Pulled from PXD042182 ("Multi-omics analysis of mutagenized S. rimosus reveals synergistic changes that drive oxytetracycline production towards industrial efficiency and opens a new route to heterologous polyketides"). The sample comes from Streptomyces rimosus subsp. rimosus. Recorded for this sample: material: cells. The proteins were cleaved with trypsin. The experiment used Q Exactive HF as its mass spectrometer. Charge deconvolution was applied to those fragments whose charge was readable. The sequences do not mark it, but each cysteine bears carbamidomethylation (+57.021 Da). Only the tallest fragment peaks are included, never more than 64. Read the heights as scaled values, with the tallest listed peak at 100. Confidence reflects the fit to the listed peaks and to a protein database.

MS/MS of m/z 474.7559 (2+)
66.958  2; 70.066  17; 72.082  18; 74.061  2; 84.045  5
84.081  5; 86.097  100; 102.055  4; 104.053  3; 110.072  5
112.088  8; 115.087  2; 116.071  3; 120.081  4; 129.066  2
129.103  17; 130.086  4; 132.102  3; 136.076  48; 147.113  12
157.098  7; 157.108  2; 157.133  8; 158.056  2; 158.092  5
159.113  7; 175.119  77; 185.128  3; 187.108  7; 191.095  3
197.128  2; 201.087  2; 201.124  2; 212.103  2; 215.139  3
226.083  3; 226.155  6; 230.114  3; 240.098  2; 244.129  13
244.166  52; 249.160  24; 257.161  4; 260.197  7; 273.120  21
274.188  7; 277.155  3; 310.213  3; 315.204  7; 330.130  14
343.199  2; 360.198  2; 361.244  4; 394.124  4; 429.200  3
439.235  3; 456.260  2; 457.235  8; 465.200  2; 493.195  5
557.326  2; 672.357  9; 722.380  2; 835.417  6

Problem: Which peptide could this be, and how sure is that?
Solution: LYDDVVPK
Confidence: 98%

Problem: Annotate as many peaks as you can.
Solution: 70.066 is imm. P, 72.082 is imm. V, 84.081 is imm. K-NH3, 86.097 is imm. L/I, 129.103 is y1-H2O, 130.086 is y1-NH3, 136.076 is imm. Y, 147.113 is y1, 197.128 is int. VP, 226.155 is y2-H2O, 244.166 is y2, 249.160 is a2, 277.155 is b2, 330.130 is int. DDV, 394.124 is int. YDD, 429.200 is int. DDVV, 493.195 is int. YDDV, 557.326 is y5, 672.357 is y6, 835.417 is y7

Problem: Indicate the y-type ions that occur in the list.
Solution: y1, y2, y5, y6 and y7.